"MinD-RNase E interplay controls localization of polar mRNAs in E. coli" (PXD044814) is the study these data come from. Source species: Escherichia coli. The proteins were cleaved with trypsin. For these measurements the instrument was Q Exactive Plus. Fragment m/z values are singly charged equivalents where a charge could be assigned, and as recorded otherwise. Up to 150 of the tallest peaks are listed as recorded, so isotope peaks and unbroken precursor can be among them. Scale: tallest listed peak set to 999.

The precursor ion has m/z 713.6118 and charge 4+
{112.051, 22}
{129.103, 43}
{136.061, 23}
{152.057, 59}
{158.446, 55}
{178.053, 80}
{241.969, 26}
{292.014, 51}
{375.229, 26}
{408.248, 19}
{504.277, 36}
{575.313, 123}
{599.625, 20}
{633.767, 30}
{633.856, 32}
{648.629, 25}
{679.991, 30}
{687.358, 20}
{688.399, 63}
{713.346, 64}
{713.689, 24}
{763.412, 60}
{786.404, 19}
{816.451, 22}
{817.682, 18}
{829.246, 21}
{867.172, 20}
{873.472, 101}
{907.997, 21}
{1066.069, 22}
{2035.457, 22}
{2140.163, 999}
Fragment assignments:
mz,ion
575.31,y5
873.47,y8
688.40,y6
763.41,b8
504.28,y4
375.23,y3
816.45,y7
786.40,b16-17^2
Leading candidate: HIAGGDLVKPIEVDGSNEM(ox)GQLAESLR
Posterior probability: 0.90
Modified residues: oxidation on M19; Intensity explained: 21%; Cleavages seen: 7 of 26; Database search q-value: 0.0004; Taxon: Escherichia coli